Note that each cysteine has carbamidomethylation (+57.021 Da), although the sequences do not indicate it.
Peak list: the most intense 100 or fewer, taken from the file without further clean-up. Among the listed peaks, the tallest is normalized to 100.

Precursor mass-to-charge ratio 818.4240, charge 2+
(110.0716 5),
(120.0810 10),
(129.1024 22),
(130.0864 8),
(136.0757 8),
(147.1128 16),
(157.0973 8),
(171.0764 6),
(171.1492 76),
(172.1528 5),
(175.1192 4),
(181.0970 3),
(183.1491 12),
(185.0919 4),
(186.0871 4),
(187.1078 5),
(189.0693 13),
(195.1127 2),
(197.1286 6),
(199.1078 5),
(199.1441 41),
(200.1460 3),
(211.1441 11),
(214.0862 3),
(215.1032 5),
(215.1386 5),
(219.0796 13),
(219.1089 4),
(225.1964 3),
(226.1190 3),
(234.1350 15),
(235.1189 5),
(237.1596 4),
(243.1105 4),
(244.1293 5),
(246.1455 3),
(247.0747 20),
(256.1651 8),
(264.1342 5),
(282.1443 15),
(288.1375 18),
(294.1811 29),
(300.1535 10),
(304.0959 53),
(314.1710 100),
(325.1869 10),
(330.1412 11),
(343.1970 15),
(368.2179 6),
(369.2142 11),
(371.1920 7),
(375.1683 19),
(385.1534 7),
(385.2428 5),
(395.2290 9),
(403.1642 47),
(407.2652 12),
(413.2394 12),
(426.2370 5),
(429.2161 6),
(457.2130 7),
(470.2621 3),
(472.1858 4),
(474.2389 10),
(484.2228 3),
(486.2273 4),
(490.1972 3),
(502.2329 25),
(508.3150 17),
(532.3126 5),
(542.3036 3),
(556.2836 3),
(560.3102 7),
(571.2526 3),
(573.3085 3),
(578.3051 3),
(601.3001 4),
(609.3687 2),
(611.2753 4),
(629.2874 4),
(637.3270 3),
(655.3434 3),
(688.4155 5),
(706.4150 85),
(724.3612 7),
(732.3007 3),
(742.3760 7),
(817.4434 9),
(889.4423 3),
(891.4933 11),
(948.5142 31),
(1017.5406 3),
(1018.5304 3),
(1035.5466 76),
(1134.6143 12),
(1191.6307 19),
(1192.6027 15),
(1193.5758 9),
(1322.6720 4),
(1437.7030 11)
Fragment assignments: {"147.11": "y1+ +K", "294.18": "y2+ +F", "407.27": "y3+ +L", "508.32": "y4+ +T", "706.42": "y6+ +PT", "891.49": "y8+ +GQ", "948.51": "y9+ +G", "1035.55": "y10+ +S", "1134.61": "y11+ +V", "1191.63": "y12+ +G", "1322.67": "y13+ +M", "1437.70": "y14+ +D", "199.14": "b2+ +VV", "314.17": "b3+ +D", "502.23": "b5+ +MG", "601.30": "b6+ +V", "129.10": "y1-H2O+", "130.09": "y1-NH3+", "1017.54": "y10-H2O+", "484.22": "b5-H2O+", "171.15": "a2+", "474.24": "a5+", "573.31": "a6+", "157.10": "internal GV", "181.10": "internal PT-H2O", "186.09": "internal GQ", "187.11": "internal VS", "189.07": "internal MG", "197.13": "internal TL-H2O", "199.11": "internal PT", "215.10": "internal VD", "215.14": "internal TL", "219.08": "internal DM-CO", "226.12": "internal QP", "243.11": "internal GGQ", "244.13": "internal GVS", "247.07": "internal DM", "282.14": "internal PTT-H2O", "288.14": "internal MGV", "300.15": "internal PTT", "304.10": "internal DMG", "330.14": "internal SGGQ", "375.17": "internal MGVS", "403.16": "internal VDMG", "413.24": "internal PTTL", "560.31": "internal PTTLF", "120.08": "F immonium", "172.15": "a2+ isotope", "200.15": "b2+ isotope"}
Assignment: VVDMGVSGGQPTTLFK
Probability: 0.99
Elemental formula: C72H118N18O23S | Backbone bonds with an ion: 12 of 15 | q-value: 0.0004

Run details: Species listed for the study: Spodoptera frugiperda and Trichoplusia ni. Sample details: strain: Sf21; material: cells; extract: tryptic peptides, high pH reversed-phase prefractionated; method: MaxQuant Andromeda peak list, HCD FTMS. Cleavage enzyme: trypsin. Peaks come from MaxQuant's processed lists, in which most multiply charged fragments are given as 1+.